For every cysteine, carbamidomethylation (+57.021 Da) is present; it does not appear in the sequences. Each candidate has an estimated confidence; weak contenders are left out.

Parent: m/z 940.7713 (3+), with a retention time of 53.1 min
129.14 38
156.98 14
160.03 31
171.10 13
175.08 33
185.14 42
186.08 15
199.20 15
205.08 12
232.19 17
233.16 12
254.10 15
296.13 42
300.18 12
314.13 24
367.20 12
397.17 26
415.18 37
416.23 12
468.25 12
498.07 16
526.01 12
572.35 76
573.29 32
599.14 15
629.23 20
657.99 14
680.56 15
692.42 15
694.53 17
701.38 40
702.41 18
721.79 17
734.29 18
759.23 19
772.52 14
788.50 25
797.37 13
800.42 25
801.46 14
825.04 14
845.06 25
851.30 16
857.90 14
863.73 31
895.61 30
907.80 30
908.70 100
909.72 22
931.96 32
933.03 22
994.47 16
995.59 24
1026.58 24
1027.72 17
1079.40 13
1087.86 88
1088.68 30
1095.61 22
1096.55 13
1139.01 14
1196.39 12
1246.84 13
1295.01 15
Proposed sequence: MTPSETPSSITVDDTYTGHVEPGTAAR [90%]
Backbone bonds with an ion: 13 of 26
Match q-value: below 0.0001
Peak annotations: 1087.86 = y21^2, 572.35 = y6, 701.38 = y7, 175.08 = y1, 573.29 = y6 13C, 863.73 = b16^2 or y25^3, 895.61 = y17^2, 800.42 = y8, 845.06 = y16^2, 995.59 = y19^2, 1095.61 = y11, 629.23 = b6-H2O, 759.23 = y22^3, 702.41 = y7 13C, 994.47 = y10, 1295.01 = y25^2, 680.56 = y13^2, 801.46 = y8 13C, 1096.55 = y11 13C, 205.08 = a2, 300.18 = y3-NH3

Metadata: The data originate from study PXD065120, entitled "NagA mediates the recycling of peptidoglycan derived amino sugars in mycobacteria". The specimen is from Mycolicibacterium smegmatis. The protease here was trypsin. Instrument: Orbitrap Fusion. Fragment m/z values are accurate only to about 0.5.